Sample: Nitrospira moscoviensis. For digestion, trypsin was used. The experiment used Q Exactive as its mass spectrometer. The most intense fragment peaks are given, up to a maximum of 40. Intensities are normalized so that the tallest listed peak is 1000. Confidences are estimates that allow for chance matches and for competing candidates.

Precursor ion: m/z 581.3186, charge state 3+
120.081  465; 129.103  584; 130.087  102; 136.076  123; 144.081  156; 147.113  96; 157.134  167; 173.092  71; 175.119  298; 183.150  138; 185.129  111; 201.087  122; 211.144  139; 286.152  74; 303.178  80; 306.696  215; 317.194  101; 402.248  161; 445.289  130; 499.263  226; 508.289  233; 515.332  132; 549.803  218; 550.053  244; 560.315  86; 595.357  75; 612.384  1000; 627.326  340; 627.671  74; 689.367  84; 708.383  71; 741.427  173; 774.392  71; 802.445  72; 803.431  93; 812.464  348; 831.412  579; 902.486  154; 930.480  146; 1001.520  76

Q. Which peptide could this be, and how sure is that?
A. NRIDQFGVAEPLVQR, 0.99

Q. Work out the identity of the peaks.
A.
m/z 120.081: imm(F)
m/z 173.092: int. AE-CO
m/z 175.119: y1
m/z 183.150: int. PL-CO
m/z 201.087: int. AE
m/z 211.144: int. PL
m/z 286.152: y2-NH3
m/z 303.178: y2
m/z 306.696: y5²⁺
m/z 402.248: y3
m/z 499.263: b4
m/z 515.332: y4
m/z 549.803: y10-NH3²⁺
m/z 595.357: y5-NH3
m/z 612.384: y5
m/z 627.326: b5
m/z 741.427: y6
m/z 774.392: b6
m/z 812.464: y7
m/z 831.412: b7
m/z 902.486: a8
m/z 930.480: b8
m/z 1001.520: b9

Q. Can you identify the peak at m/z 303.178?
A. m/z 303.178, ion y2, the last 2 residues (QR), charge 1+.

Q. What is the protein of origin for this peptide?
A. Protein translocase subunit SecD (secD, A0A0K2GGE0), residues 162 to 176.

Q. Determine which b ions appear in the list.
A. b4, b5, b6, b7, b8 and b9.